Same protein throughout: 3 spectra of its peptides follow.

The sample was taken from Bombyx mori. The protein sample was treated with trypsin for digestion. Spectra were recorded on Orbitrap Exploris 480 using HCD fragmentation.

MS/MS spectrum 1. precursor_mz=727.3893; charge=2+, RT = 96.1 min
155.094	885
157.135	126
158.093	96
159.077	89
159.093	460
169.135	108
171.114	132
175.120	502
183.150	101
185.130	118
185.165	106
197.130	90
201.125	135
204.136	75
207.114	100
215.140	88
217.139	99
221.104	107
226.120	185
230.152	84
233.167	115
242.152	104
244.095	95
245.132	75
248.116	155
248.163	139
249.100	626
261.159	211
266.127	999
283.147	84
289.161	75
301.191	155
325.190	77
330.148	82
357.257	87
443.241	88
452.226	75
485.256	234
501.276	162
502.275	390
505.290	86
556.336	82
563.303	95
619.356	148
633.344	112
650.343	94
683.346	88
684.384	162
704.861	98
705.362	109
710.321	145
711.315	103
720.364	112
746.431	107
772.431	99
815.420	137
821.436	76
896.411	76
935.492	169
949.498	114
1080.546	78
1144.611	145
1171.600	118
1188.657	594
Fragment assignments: y2 (261.159), y4 (505.290), y5 (633.344), y6 (746.431), y10 (1188.657), b2 (266.127), b7 (821.436), b8 (949.498), b9 (1080.546), y11-NH3++ (650.343), b2-H2O (248.116), b2-NH3 (249.100), internal PMT (330.148), internal PMTLLQ (684.384)
Call: HQPMTLLQMLNK
Match confidence: firm
Could also be: n/a

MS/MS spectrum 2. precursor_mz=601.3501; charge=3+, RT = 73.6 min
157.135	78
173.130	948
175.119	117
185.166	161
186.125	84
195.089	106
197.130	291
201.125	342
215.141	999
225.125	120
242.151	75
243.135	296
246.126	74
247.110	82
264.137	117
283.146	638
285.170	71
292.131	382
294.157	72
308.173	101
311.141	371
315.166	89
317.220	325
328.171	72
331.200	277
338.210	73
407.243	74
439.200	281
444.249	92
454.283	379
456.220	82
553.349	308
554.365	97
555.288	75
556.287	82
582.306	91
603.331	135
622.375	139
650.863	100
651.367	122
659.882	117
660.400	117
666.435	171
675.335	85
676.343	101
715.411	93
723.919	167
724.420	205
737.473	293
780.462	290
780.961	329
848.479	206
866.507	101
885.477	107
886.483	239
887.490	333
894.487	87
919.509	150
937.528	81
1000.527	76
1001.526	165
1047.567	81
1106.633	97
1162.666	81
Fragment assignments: y3 (317.220), y4 (454.283), y5 (553.349), y6 (666.435), y7 (737.473), y11 (1162.666), y12++ (659.882), y13++ (723.919), y14++ (780.462), b2 (243.135), b8 (937.528), y12-NH3++ (651.367), y13-NH3++ (715.411), b2-H2O (225.125), b3-H2O (338.210), b5-H2O (622.375), b7-H2O (848.479), b8-H2O (919.509), b9-H2O (1047.567), a2 (215.141), internal VHG (294.157), internal HGL (308.173), internal IVHG (407.243), y13++ iso1 (724.420), y14++ iso1 (780.961)
Call: ELLQRPEAQAIVHGLK
Match confidence: firm
Could also be: n/a

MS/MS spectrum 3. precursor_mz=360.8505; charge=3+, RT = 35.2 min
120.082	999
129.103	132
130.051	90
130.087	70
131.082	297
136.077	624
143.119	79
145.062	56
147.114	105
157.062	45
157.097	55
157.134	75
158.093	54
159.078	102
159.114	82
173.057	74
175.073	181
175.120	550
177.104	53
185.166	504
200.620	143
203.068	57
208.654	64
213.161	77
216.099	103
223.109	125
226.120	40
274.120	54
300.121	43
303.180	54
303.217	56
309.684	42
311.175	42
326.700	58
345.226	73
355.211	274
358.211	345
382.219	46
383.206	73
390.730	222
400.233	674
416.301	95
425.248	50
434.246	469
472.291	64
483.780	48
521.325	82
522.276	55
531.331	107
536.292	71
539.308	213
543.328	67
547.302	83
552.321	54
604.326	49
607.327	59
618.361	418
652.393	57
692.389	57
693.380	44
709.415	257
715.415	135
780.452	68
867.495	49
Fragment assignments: y1 (175.120), y2 (303.217), y3 (416.301), y3++ (208.654), y4 (531.331), y5 (618.361), y5++ (309.684), y6 (715.415), y6++ (358.211), b2 (203.068), y1-NH3 (158.093), a2 (175.073), internal PSD (300.121), Y immonium (136.077)
Call: DSYPSDLKR
Match confidence: firm
Could also be: n/a

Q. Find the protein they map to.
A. Eukaryotic translation initiation factor 4E transporter-like (A0A8R2QZT8).

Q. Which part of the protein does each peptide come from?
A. DSYPSDLKR (312-320), HQPMTLLQMLNK (594-605), ELLQRPEAQAIVHGLK (681-696).

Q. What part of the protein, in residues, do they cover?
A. Coverage 4% (37/994 residues).